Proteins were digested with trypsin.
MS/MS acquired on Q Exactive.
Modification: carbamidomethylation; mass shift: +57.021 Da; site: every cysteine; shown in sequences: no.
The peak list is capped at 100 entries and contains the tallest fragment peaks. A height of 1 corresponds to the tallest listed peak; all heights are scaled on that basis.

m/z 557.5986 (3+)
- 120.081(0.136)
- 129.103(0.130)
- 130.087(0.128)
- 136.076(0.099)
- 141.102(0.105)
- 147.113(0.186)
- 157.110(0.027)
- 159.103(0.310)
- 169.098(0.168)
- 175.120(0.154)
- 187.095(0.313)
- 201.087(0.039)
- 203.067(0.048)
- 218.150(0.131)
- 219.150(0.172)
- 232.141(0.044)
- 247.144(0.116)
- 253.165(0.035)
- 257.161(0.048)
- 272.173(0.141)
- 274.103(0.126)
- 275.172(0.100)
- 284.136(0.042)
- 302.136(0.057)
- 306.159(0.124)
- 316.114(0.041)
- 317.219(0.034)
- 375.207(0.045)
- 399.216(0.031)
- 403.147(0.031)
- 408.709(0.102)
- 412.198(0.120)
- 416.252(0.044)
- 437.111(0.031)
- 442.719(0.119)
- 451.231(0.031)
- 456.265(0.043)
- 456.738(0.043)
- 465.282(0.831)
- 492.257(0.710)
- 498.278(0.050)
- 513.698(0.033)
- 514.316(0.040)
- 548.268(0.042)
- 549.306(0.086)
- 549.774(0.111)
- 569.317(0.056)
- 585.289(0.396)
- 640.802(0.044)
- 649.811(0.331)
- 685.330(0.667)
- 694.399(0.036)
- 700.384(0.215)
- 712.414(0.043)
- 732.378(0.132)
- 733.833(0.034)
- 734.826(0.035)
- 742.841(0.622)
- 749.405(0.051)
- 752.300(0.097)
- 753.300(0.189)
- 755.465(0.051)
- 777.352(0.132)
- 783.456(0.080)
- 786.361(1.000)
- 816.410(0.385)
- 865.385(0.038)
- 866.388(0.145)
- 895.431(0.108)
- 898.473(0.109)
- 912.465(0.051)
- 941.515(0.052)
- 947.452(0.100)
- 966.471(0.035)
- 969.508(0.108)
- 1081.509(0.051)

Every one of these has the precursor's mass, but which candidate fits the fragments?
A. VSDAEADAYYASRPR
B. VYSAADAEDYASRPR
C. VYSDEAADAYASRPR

Result: A, VSDAEADAYYASRPR.

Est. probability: 0.99
Fragment annotation: {"imm(Y)": 136.08, "y(1)-H2O": 157.11, "b(2)-H2O": 169.10, "y(1)": 175.12, "internal AE": 201.09, "internal SD": 203.07, "y(2)": 272.17, "internal SDA": 274.10, "b(3)": 302.14, "internal DAE": 316.11, "y(6)++": 375.21, "internal SDAE": 403.15, "y(7)++": 456.74, "y(8)++": 492.26, "y(4)-NH3": 498.28, "y(9)++": 549.77, "y(5)-NH3": 569.32, "y(10)++": 585.29, "y(11)-H2O++": 640.80, "y(11)++": 649.81, "y(12)++": 685.33, "y(6)-NH3": 732.38, "y(13)-H2O++": 733.83, "y(13)++": 742.84, "y(6)": 749.41, "y(14)-H2O++": 777.35, "y(14)++": 786.36, "y(7)": 912.47, "y(8)-NH3": 966.47, "y(9)-NH3": 1081.51}